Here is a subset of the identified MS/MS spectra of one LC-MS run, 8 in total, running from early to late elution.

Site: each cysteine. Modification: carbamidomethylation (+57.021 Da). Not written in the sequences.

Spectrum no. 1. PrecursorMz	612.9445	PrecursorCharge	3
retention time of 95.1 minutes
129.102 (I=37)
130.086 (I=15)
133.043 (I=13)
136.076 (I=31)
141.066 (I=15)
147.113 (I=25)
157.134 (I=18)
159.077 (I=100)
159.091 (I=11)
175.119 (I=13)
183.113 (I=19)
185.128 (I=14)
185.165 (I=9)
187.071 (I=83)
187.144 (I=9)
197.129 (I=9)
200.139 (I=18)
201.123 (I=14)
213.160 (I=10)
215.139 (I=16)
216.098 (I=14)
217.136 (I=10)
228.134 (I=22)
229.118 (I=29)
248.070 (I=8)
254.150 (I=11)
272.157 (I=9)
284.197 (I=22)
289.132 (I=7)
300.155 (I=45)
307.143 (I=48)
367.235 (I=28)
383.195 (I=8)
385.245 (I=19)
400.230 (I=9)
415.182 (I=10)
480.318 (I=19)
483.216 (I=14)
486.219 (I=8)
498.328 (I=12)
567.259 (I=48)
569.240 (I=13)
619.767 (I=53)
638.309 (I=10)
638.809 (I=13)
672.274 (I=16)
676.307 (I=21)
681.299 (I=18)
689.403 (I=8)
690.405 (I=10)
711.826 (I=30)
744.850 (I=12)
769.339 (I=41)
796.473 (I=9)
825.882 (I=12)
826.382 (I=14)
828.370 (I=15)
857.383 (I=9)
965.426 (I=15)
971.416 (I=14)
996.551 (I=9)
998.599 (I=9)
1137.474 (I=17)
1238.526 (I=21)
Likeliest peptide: DALDAITGDHFNPYCK - 0.99
Monoisotopic mass: 1835.8148 Da
Source protein: Uncharacterized protein (NEMVEDRAFT_v1g246919, A7SRE2)
Taxon: Nematostella vectensis
What each peak is: {"129.102": "y1-H2O", "130.086": "y1-NH3", "133.043": "imm(C(cam))", "136.076": "imm(Y)", "147.113": "y1", "157.134": "int(AL-CO)", "159.077": "a2", "185.128": "int(AL)", "187.071": "b2", "187.144": "int(IT-CO)", "197.129": "int(IT-H2O)", "201.123": "int(LD-CO)", "215.139": "int(IT)", "229.118": "int(LD)", "272.157": "a3", "289.132": "y2-H2O", "300.155": "b3", "307.143": "y2", "415.182": "b4", "483.216": "y7(2+)", "486.219": "b5", "567.259": "y4", "569.240": "y9(2+)", "619.767": "y10(2+)", "676.307": "y11(2+)", "681.299": "y5", "711.826": "y12(2+)", "769.339": "y13(2+)", "825.882": "y14(2+)", "826.382": "y14(2+) isotope", "828.370": "y6", "965.426": "y7", "1137.474": "y9", "1238.526": "y10"}

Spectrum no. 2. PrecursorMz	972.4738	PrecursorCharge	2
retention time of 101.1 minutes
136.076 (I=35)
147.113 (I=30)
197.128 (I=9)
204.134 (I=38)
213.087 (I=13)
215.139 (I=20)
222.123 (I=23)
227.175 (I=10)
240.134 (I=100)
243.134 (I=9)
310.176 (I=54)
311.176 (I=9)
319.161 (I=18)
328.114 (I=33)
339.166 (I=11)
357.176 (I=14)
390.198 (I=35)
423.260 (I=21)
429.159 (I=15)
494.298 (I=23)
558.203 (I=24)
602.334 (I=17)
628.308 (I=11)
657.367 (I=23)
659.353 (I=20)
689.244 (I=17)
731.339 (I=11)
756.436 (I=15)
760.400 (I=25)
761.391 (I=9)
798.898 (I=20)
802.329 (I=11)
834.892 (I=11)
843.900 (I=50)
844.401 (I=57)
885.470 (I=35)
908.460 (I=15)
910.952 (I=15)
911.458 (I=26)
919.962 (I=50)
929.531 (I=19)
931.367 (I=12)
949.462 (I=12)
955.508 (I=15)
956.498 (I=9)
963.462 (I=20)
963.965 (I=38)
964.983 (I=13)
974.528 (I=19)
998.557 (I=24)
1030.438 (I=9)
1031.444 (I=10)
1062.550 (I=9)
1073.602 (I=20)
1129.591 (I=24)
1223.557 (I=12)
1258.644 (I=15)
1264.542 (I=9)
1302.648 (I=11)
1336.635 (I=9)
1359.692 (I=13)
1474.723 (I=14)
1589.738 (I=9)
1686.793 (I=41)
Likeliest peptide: EKPDDTEMLEVYALYK - 0.99
Monoisotopic mass: 1942.9234 Da
Source protein: ACB domain-containing protein (NEMVEDRAFT_v1g81002, A7RG39)
Taxon: Nematostella vectensis
What each peak is: {"136.076": "imm(Y)", "147.113": "y1", "213.087": "int(PD)", "215.139": "int(LE-CO)", "240.134": "b2-H2O", "243.134": "int(LE)", "310.176": "y2", "328.114": "int(PDD)", "423.260": "y3", "429.159": "int(PDDT)", "494.298": "y4", "558.203": "int(PDDTE)", "657.367": "y5", "689.244": "int(PDDTEM)", "756.436": "y6", "834.892": "y14-H2O(2+)", "843.900": "y14(2+)", "844.401": "y14(2+) isotope", "885.470": "y7", "963.462": "prec-H2O(2+)", "963.965": "prec-NH3(2+)", "998.557": "y8", "1129.591": "y9", "1258.644": "y10", "1359.692": "y11", "1474.723": "y12", "1589.738": "y13", "1686.793": "y14"}

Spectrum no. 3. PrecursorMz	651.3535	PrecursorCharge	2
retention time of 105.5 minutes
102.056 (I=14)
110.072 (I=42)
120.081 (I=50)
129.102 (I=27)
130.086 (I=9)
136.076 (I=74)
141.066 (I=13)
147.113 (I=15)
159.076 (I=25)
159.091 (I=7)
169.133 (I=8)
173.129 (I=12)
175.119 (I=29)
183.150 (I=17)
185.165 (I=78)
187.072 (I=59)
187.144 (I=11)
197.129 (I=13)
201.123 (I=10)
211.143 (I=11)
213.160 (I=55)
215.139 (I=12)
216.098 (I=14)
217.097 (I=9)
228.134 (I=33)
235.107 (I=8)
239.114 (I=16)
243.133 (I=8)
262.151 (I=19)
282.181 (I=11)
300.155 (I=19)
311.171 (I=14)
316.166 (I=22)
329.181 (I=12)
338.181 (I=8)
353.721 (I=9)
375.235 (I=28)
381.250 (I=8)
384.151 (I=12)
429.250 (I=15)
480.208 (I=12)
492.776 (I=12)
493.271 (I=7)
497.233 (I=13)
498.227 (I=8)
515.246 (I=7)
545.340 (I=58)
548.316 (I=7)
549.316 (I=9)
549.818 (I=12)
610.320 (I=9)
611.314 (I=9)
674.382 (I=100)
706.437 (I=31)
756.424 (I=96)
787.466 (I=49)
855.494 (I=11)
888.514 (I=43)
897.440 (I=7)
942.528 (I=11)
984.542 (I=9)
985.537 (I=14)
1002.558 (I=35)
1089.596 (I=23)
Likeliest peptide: GELNTIEGILSR - 0.90
Monoisotopic mass: 1300.6987 Da
Source protein: Zinc finger ZPR1-type domain-containing protein (NEMVEDRAFT_v1g186301, A7S6J5)
Taxon: Nematostella vectensis
What each peak is: {"102.056": "imm(E)", "159.076": "a2", "173.129": "int(LS-CO)", "175.119": "y1", "187.072": "b2", "187.144": "int(TI-CO)", "197.129": "int(TI-H2O)", "201.123": "int(LS)", "215.139": "int(TI)", "216.098": "int(NT)", "228.134": "int(LN)", "243.133": "int(EL)", "262.151": "y2", "300.155": "b3", "329.181": "y6-NH3(2+)", "375.235": "y3", "492.776": "y9-H2O(2+)", "493.271": "y9-NH3(2+)", "497.233": "b5-H2O", "515.246": "b5", "545.340": "y5", "549.316": "y10-H2O(2+)", "549.818": "y10-H2O(2+) isotope", "610.320": "b6-H2O", "674.382": "y6", "787.466": "y7", "888.514": "y8", "984.542": "y9-H2O", "985.537": "y9-NH3", "1002.558": "y9"}

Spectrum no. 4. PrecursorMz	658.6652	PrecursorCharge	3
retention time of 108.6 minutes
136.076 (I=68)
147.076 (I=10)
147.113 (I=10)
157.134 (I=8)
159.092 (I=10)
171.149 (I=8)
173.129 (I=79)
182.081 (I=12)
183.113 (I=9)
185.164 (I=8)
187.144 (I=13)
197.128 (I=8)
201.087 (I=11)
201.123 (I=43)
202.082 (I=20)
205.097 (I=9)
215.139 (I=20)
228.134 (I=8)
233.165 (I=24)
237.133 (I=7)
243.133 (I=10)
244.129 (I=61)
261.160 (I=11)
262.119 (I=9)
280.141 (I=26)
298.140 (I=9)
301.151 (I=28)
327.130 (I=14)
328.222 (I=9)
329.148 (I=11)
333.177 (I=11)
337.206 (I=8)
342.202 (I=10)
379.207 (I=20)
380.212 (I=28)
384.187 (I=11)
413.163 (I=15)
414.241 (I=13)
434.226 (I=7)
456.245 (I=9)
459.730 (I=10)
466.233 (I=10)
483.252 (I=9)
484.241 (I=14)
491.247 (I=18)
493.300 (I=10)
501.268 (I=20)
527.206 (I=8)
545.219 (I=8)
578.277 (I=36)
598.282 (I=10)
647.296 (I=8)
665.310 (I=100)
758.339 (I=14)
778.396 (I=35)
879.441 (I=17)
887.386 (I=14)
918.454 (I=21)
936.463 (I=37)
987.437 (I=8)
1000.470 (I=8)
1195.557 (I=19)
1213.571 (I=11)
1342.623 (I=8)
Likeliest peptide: SLSNVLFGGYGTLSSGTGEK - 0.99
Monoisotopic mass: 1972.9742 Da
What each peak is: {"136.076": "imm(Y)", "147.113": "y1", "173.129": "a2", "183.113": "b2-H2O", "187.144": "int(TL-CO)", "197.128": "int(TL-H2O)", "201.123": "b2", "202.082": "int(SN)", "205.097": "int(FG)", "215.139": "int(TL)", "233.165": "int(LF-CO)", "261.160": "int(LF)", "262.119": "int(FGG)", "301.151": "int(SNV)", "333.177": "y3", "384.187": "b4-H2O", "434.226": "y4", "459.730": "y10-H2O(2+)", "483.252": "b5-H2O", "484.241": "b5-NH3", "491.247": "y5", "501.268": "b5", "578.277": "y6", "598.282": "y13-H2O(2+)", "647.296": "y7-H2O", "665.310": "y7", "778.396": "y8", "879.441": "y9", "918.454": "y10-H2O", "936.463": "y10", "1195.557": "y13-H2O", "1213.571": "y13", "1342.623": "y14-H2O"}

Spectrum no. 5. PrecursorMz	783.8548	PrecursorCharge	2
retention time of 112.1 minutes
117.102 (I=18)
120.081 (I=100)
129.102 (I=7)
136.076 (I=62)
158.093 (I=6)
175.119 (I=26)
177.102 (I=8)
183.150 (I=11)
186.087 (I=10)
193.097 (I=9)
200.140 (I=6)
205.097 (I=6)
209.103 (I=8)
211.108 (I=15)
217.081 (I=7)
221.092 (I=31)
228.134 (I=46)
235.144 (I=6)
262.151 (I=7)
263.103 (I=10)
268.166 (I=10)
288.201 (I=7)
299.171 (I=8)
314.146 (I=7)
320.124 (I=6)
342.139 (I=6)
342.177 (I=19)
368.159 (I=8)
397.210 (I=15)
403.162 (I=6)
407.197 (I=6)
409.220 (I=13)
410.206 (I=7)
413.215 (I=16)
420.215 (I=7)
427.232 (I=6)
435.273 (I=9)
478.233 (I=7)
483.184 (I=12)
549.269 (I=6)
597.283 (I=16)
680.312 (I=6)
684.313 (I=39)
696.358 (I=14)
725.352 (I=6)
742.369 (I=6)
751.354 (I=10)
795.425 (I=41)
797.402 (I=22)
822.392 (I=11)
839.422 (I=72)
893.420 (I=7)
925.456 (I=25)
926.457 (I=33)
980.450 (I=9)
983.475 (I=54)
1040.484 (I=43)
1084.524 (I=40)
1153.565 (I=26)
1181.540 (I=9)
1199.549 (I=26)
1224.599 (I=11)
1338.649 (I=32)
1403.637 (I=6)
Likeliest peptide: YGFDTGSPCFFLR - 0.99
Monoisotopic mass: 1565.6973 Da
Source protein: Sodium/potassium-transporting ATPase subunit beta (NEMVEDRAFT_v1g237547, A7SVE8)
Taxon: Nematostella vectensis
What each peak is: {"120.081": "imm(F)", "136.076": "imm(Y)", "158.093": "y1-NH3", "175.119": "y1", "177.102": "int(GF-CO)", "193.097": "a2", "205.097": "int(GF)", "217.081": "int(DT)", "221.092": "b2", "263.103": "int(FD)", "288.201": "y2", "320.124": "int(GFD)", "368.159": "b3", "420.215": "y6(2+)", "435.273": "y3", "483.184": "b4", "742.369": "y5", "822.392": "y6-NH3", "839.422": "y6", "926.457": "y7", "983.475": "y8", "1084.524": "y9", "1181.540": "y10-H2O", "1199.549": "y10", "1403.637": "y12"}

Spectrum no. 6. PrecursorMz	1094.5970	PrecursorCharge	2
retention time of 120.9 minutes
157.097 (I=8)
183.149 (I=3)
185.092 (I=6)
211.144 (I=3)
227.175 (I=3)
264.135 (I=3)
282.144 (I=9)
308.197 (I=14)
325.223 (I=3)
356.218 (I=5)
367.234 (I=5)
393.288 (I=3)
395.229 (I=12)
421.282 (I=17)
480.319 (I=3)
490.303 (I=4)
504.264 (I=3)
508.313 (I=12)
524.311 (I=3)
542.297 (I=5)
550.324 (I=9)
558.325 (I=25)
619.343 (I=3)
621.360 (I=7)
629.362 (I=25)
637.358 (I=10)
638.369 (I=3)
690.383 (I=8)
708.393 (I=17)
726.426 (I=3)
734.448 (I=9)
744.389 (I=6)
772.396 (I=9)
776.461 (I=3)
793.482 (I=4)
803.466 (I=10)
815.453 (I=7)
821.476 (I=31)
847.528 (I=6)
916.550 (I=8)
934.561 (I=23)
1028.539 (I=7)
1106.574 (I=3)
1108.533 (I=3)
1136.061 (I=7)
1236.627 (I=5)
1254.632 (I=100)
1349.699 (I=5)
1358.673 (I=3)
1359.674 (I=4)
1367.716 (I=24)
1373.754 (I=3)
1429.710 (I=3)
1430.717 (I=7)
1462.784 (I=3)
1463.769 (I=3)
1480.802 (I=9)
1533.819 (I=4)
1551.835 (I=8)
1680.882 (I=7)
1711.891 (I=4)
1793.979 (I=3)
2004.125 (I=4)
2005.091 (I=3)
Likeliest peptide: ILEWLALDKYQPTIDEIK - 0.90
Monoisotopic mass: 2187.1827 Da
Source protein: Phosphoglucomutase-2 (NEMVEDRAFT_v1g163252, A7RVP4)
Taxon: Nematostella vectensis
What each peak is: {"227.175": "b2", "356.218": "b3", "504.264": "y4", "542.297": "b4", "726.426": "b6", "815.453": "y7", "1106.574": "y9", "1349.699": "y11", "1373.754": "b11", "1462.784": "y12", "1533.819": "y13"}

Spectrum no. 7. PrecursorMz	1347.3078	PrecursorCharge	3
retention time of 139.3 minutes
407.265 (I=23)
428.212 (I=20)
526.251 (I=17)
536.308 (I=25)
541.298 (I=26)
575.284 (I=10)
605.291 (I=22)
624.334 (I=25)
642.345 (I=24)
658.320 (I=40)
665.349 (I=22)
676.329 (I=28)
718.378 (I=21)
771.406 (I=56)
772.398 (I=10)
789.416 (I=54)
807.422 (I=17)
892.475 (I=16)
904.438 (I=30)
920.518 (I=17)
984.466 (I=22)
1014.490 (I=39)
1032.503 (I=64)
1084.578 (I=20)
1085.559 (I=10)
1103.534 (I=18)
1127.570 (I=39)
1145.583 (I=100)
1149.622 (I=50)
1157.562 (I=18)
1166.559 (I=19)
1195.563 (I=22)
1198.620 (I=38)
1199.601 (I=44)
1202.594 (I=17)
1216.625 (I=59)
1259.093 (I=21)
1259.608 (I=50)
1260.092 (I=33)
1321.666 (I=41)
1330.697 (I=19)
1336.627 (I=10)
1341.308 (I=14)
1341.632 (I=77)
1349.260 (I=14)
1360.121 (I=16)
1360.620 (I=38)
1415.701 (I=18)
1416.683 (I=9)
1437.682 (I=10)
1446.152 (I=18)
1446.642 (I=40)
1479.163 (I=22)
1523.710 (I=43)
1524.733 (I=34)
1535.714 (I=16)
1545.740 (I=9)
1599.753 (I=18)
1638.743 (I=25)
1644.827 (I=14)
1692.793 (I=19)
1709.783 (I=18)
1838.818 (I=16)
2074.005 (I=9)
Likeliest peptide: EVLDSLGEKLSEDEVGEMIKEADSDGDGTVNIEEFIK - 0.90
Monoisotopic mass: 4038.8991 Da
Source protein: EF-hand domain-containing protein (NEMVEDRAFT_v1g216465, A7SRU7)
Taxon: Nematostella vectensis
What each peak is: {"407.265": "y3", "526.251": "b5-H2O", "536.308": "y4", "665.349": "y5", "892.475": "y7", "1084.578": "b10", "1149.622": "y10", "1157.562": "b21-NH3(2+)", "1259.093": "b23(2+)", "1321.666": "y12", "1341.308": "prec-H2O(3+)", "1341.632": "prec-NH3(3+)", "1360.121": "b25(2+)", "1360.620": "b25(2+) isotope", "1415.701": "b13", "1446.152": "b27(2+)", "1446.642": "b27(2+) isotope", "1523.710": "y14", "1638.743": "y15", "1709.783": "y16", "1838.818": "y17", "2074.005": "b19"}

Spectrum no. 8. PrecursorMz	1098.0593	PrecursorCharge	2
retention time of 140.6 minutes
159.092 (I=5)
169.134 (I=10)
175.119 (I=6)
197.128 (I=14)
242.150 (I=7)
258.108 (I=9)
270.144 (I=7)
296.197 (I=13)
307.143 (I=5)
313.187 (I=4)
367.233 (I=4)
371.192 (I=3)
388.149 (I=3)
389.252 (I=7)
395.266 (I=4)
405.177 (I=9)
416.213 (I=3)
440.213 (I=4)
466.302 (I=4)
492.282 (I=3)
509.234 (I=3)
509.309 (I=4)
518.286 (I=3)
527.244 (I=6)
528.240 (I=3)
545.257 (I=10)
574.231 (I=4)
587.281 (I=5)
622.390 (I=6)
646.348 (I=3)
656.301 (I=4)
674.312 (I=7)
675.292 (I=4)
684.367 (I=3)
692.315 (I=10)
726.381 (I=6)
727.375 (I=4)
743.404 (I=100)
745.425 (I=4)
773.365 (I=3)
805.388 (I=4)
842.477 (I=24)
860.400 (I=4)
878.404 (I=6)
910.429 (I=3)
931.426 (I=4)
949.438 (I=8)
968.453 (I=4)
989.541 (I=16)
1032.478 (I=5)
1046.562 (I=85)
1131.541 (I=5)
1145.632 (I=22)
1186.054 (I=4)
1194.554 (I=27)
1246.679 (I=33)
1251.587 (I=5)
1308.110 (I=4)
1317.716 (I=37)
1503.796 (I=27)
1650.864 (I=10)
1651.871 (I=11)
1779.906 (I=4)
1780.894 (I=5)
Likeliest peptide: SSIQEFWATVGFVPGAELTR - 0.99
Monoisotopic mass: 2194.1059 Da
What each peak is: {"159.092": "imm(W)", "169.134": "int(VP-CO)", "175.119": "y1", "197.128": "int(VP)", "242.150": "int(IQ)", "258.108": "int(QE)", "270.144": "b3-H2O", "371.192": "int(IQE)", "389.252": "y3", "405.177": "int(QEF)", "416.213": "b4", "527.244": "b5-H2O", "545.257": "b5", "646.348": "y6", "674.312": "b6-H2O", "675.292": "b6-NH3", "726.381": "y7-NH3", "743.404": "y7", "842.477": "y8", "860.400": "b7-H2O", "878.404": "b7", "931.426": "b8-H2O", "949.438": "b8", "989.541": "y9", "1032.478": "b9-H2O", "1046.562": "y10", "1131.541": "b10-H2O", "1145.632": "y11", "1246.679": "y12", "1317.716": "y13", "1503.796": "y14", "1650.864": "y15", "1651.871": "y15 isotope", "1779.906": "y16", "1780.894": "y16 isotope"}

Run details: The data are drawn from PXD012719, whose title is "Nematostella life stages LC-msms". The sample was taken from Nematostella vectensis. Proteins were cut into peptides with trypsin. Spectra were recorded on Q Exactive using HCD fragmentation.